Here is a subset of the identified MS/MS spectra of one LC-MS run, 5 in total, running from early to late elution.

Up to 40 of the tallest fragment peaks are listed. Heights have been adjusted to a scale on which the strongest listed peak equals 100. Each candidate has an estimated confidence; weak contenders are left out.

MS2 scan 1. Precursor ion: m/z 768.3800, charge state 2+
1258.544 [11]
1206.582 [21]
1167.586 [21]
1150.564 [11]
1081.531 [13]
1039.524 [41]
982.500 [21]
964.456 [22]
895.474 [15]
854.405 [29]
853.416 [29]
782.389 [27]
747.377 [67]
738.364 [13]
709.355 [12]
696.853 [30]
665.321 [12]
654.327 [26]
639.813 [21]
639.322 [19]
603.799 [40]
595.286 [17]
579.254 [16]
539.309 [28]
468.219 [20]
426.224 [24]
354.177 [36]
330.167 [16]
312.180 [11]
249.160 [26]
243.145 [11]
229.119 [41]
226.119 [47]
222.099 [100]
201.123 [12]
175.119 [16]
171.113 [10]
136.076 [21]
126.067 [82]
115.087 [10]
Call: [+42.0106]-TPQQGSIQDINHR
Confidence: near certain
Not ruled out: n/a
Chemical formula: C63H102N22O23
Fragment ions:
| m/z | ion |
|---|---|
| 175.119 | y(1) |
| 312.180 | y(2) |
| 354.177 | int PQQ |
| 426.224 | y(3) |
| 539.309 | y(4) |
| 639.322 | y(11)-H2O^2 |
| 639.813 | y(11)-NH3^2 |
| 654.327 | y(5) |
| 696.853 | y(12)^2 |
| 782.389 | y(6) |
| 895.474 | y(7) |
| 982.500 | y(8) |
| 1039.524 | y(9) |
| 1150.564 | y(10)-NH3 |
| 1167.586 | y(10) |
| 1206.582 | b(11)-H2O |

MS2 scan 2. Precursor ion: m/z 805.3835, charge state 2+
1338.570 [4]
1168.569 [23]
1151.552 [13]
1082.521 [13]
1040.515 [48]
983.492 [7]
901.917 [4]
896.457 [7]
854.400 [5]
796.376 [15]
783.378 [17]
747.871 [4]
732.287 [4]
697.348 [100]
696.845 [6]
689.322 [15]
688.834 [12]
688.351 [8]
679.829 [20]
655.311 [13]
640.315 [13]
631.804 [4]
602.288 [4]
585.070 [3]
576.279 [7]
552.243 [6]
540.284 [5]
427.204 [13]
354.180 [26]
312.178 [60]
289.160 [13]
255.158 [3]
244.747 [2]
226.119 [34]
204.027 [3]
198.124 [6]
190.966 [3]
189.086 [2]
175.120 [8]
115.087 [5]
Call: DTPQQGSIQDIN[+0.9840]HR
Confidence: near certain
Not ruled out: n/a
Chemical formula: C65H104N22O26
Fragment ions:
| m/z | ion |
|---|---|
| 175.120 | y(1) |
| 189.086 | a(2) |
| 198.124 | int PQ-CO |
| 226.119 | int PQ |
| 312.178 | y(2) |
| 354.180 | int PQQ |
| 427.204 | y(3) |
| 540.284 | y(4) |
| 552.243 | b(5)-H2O |
| 576.279 | y(10)-NH3^2 |
| 640.315 | y(11)-NH3^2 |
| 655.311 | y(5) |
| 688.351 | y(12)-H2O^2 |
| 688.834 | y(12)-NH3^2 |
| 697.348 | y(12)^2 |
| 747.871 | y(13)^2 |
| 783.378 | y(6) |
| 796.376 | precursor-H2O^2 |
| 896.457 | y(7) |
| 983.492 | y(8) |
| 1040.515 | y(9) |
| 1151.552 | y(10)-NH3 |
| 1168.569 | y(10) |

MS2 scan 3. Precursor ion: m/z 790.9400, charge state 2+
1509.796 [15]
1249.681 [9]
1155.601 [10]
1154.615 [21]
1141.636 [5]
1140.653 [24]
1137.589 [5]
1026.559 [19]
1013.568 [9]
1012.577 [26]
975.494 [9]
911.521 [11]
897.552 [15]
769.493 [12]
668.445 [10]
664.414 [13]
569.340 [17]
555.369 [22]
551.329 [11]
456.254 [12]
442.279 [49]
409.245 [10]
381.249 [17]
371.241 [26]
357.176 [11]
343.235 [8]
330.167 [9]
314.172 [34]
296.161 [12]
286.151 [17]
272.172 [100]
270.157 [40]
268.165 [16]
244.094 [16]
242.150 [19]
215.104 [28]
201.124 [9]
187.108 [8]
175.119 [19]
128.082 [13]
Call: [+42.0106]-WVLQDQTLIAVPR
Confidence: very likely
Not ruled out: n/a
Chemical formula: C73H117N19O20
Fragment ions:
| m/z | ion |
|---|---|
| 175.119 | y(1) |
| 242.150 | int LQ |
| 244.094 | int QD |
| 268.165 | int AVP |
| 272.172 | y(2) |
| 357.176 | int LQD |
| 371.241 | y(3) |
| 381.249 | int IAVP |
| 442.279 | y(4) |
| 555.369 | y(5) |
| 668.445 | y(6) |
| 769.493 | y(7) |
| 897.552 | y(8) |
| 1012.577 | y(9) |
| 1140.653 | y(10) |

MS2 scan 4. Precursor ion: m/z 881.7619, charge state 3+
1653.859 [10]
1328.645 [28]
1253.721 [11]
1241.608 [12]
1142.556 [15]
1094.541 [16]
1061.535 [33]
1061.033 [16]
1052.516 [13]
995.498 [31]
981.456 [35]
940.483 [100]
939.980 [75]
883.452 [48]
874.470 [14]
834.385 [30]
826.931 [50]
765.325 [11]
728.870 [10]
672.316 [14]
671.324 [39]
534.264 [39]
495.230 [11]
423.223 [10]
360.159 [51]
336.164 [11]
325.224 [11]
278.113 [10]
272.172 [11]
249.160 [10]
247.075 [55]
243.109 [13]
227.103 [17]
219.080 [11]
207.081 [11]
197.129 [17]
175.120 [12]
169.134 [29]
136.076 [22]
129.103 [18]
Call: MDLYNQPEPVKSFLFYHSQSGR
Confidence: near certain
Not ruled out: n/a
Chemical formula: C120H175N31O35S
Fragment ions:
| m/z | ion |
|---|---|
| 136.076 | imm Y |
| 169.134 | int PV-CO |
| 175.120 | y(1) |
| 197.129 | int PV |
| 219.080 | a(2) |
| 227.103 | int PE |
| 243.109 | int NQ |
| 247.075 | b(2) |
| 278.113 | int YN |
| 325.224 | int PVK |
| 336.164 | y(6)^2 |
| 360.159 | b(3) |
| 423.223 | int PEPV |
| 534.264 | y(5) |
| 671.324 | y(6) |
| 728.870 | y(12)^2 |
| 765.325 | b(6) |
| 826.931 | y(14)^2 |
| 834.385 | y(7) |
| 939.980 | y(16)^2 |
| 940.483 | y(16)^2 13C |
| 981.456 | y(8) |
| 995.498 | y(17)-NH3^2 |
| 1052.516 | y(18)-NH3^2 |
| 1061.033 | y(18)^2 |
| 1061.535 | y(18)^2 13C |
| 1094.541 | y(9) |
| 1142.556 | y(19)^2 |
| 1241.608 | y(10) |
| 1328.645 | y(11) |

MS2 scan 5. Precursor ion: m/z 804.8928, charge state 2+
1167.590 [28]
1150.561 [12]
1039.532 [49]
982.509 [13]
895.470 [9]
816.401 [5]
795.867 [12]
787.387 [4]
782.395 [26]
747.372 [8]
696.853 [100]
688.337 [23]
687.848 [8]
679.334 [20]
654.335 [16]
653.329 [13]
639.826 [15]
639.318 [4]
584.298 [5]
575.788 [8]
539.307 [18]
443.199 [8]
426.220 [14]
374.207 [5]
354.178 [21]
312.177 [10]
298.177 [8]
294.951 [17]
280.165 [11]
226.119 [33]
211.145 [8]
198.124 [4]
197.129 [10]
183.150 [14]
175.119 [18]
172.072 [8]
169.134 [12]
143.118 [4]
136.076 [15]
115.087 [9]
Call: DTPQQGSIQDINHR
Confidence: near certain
Not ruled out: n/a
Chemical formula: C65H105N23O25
Fragment ions:
| m/z | ion |
|---|---|
| 175.119 | y(1) |
| 198.124 | int PQ-CO |
| 226.119 | int PQ |
| 312.177 | y(2) |
| 354.178 | int PQQ |
| 426.220 | y(3) |
| 539.307 | y(4) |
| 575.788 | y(10)-NH3^2 |
| 584.298 | y(10)^2 |
| 639.318 | y(11)-H2O^2 |
| 654.335 | y(5) |
| 687.848 | y(12)-H2O^2 |
| 688.337 | y(12)-NH3^2 |
| 696.853 | y(12)^2 |
| 747.372 | y(13)^2 |
| 782.395 | y(6) |
| 895.470 | y(7) |
| 982.509 | y(8) |
| 1039.532 | y(9) |
| 1150.561 | y(10)-NH3 |
| 1167.590 | y(10) |

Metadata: The analysed material came from Homo sapiens. The fragments were produced by HCD.